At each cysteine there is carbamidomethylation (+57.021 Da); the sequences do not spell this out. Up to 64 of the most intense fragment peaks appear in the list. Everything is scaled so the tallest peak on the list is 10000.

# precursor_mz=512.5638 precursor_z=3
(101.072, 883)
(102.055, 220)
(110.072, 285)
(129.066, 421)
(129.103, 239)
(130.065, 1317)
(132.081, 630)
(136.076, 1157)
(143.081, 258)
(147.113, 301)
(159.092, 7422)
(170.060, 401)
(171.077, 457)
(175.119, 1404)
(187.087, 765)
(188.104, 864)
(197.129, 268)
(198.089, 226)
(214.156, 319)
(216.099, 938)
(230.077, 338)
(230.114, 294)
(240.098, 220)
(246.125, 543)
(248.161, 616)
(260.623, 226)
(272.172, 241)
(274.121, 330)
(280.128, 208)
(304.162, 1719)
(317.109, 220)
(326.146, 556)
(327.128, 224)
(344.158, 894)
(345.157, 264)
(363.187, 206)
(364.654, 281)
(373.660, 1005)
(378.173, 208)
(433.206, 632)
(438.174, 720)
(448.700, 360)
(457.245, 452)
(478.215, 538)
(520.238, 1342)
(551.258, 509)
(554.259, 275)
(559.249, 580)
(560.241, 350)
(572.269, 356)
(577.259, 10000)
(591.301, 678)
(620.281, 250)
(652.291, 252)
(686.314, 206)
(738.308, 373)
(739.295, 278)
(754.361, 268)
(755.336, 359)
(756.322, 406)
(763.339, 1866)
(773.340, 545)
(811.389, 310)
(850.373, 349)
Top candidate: NTQIDNSWGSEER 75%; or NTQIN(+0.98)NSWGSEER 10%
Another sequence also explains some of the peaks.
Measured neutral mass: 1534.670 Da
Assigned peaks (best match): 101.07 is imm. Q, 102.06 is imm. E, 159.09 is imm. W, 175.12 is y1, 188.10 is a2, 198.09 is b2-H2O, 216.10 is b2, 230.08 is DN internal, 230.11 is TQ internal, 246.13 is SW-CO internal, 260.62 is y4++, 274.12 is SW internal, 280.13 is y5-H2O++, 304.16 is y2, 317.11 is DNS internal, 326.15 is b3-H2O, 327.13 is b3-NH3, 344.16 is b3, 373.66 is y6-NH3++, 433.21 is y3, 457.25 is b4, 520.24 is y4, 554.26 is b5-H2O, 559.25 is y5-H2O, 572.27 is b5, 577.26 is y5, 686.31 is b6, 755.34 is b7-H2O, 756.32 is b7-NH3, 763.34 is y6, 773.34 is b7, 850.37 is y7
Probable co-eluting peptide: HQGDLSSGYLDDTK (3+), giving 147.11 is y1, 248.16 is y2, 363.19 is y3, 438.17 is b4, 478.22 is y4, 551.26 is b5, 591.30 is y5, 754.36 is y6, 811.39 is y7

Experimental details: Sample from Homo sapiens. Enzyme used for proteolysis: trypsin. Frag. method: HCD.